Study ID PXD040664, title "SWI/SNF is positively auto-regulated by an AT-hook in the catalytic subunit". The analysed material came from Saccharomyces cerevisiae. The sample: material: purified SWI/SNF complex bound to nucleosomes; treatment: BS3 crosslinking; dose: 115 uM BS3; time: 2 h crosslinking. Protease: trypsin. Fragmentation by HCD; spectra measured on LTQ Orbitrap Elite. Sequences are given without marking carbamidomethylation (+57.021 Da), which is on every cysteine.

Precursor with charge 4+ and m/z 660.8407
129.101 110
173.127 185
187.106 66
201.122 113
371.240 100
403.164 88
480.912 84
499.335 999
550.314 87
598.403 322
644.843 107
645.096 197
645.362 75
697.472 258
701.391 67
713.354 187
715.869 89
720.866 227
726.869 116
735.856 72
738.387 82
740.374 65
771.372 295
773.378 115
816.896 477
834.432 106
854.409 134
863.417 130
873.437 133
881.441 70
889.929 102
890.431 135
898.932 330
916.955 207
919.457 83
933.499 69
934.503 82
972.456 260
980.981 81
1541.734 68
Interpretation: SLEKDFKFDM(+15.99)NVAPSAM(+15.99)VVPVRK [very likely]
Modifications: oxidation on M10 and oxidation on M17
Intensity explained: 61%
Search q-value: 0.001
Protein: Serine/threonine-protein kinase MEC1 (MEC1, P38111)
Protein's organism: Saccharomyces cerevisiae
Matched peaks: 129.101: y1-H2O, 173.127: a2, 201.122: b2, 403.164: internal PSAM(+15.99), 499.335: y4, 550.314: y10(2+), 598.403: y5, 644.843: precursor-CH4SO(4+), 645.096: precursor-CH4SO(4+) iso1, 697.472: y6, 735.856: b12(2+), 771.372: b13(2+), 854.409: b15-H2O(2+), 863.417: b15(2+), 889.929: b16-H2O(2+), 890.431: b16-NH3(2+), 898.932: b16(2+), 972.456: b17(2+), 1541.734: b13